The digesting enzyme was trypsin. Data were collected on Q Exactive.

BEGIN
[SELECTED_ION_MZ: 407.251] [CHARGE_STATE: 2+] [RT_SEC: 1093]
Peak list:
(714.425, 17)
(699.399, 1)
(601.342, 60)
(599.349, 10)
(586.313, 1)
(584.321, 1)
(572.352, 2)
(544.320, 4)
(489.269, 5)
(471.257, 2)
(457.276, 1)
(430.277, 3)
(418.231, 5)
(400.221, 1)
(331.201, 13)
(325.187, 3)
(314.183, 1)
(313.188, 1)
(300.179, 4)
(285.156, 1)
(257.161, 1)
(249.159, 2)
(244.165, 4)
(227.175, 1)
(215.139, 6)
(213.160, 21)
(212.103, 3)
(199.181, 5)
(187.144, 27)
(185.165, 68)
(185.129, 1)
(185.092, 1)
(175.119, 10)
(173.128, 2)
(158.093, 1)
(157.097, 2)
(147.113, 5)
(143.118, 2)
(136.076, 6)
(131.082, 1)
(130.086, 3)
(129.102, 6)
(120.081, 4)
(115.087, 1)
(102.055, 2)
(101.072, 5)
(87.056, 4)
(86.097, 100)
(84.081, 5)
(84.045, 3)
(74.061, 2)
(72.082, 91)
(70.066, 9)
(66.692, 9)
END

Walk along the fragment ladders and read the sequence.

The precursor has m/z 407.251 and charge 2+, which gives a neutral mass of 812.487 Da.

In the y series, reading runs from the C-terminus and begins at water plus a proton (19.018):
y1 175.119: +156.101 = R
y ion 430.277: +255.158 = a gap that could be R + V
y ion 544.320: +114.043 = N
y ion 601.342: +57.022 = G
y ion 714.425: +113.083 = L/I
Mass difference, last y ion to MH+: 99.07 = V

Result: VLGN[255.158 Da]R, incomplete where a mass is shown. Read L as L or I.

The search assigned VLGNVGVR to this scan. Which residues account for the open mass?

VGV weighs 255.158, for the gap of 255.158.
Calculated mass 812.487 Da; observed 812.487 Da.

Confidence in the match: 0.99
Explained peaks: 86.097 (imm(L/I)) | 72.082 (imm(V)) | 185.165 (a2) | 601.342 (y6) | 213.160 (b2) | 714.425 (y7) | 175.119 (y1) | 129.102 (int VG-28) | 87.056 (imm(N)) | 544.320 (y5) | 430.277 (y4) | 157.097 (int VG) | 158.093 (y1-17) | 285.156 (int LGN) | 584.321 (y6-17) | 314.183 (y3-17) | 257.161 (y2-17)